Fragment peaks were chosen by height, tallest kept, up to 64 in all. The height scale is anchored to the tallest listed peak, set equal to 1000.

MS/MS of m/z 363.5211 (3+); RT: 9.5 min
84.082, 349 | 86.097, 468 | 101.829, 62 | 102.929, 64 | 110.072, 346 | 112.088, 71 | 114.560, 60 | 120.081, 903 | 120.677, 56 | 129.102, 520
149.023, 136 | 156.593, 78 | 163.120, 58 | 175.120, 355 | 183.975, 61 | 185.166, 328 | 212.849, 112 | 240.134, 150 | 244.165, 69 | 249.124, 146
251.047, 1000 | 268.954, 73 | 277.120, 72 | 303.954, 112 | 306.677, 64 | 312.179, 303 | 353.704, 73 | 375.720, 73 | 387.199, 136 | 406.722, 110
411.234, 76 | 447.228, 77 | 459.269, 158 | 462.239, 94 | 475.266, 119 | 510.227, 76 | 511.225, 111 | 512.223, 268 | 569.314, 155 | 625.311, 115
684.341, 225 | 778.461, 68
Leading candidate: FEKDGSIHR (confidence 99%)
PTMs: none; Calculated monoisotopic mass: 1087.5411 Da; Matched intensity: 48%; Cleavages seen: 5 of 8; From protein: Titin (Ttn, A2ASS6); Position in protein: 14659-14667; Organism: Mus musculus
Fragment ions:
ion	m/z
y1	175.120
y2	312.179
y2^2	156.593
y5	569.314
y6	684.341
y7^2	406.722
b2	277.120
y8-H2O^2	462.239
b3-H2O	387.199
a2	249.124
immonium K-NH3	84.082
immonium L/I	86.097
immonium H	110.072
immonium R-NH3	112.088
immonium F	120.081

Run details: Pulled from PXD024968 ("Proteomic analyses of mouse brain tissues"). The specimen is from Mus musculus. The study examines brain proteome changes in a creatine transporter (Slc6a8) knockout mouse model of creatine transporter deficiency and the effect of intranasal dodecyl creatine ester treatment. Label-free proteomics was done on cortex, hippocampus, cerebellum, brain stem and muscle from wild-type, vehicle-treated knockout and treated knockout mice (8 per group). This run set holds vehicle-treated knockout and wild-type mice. Enzymatic digestion was performed using trypsin. MS/MS on Q Exactive HF, fragmentation by HCD.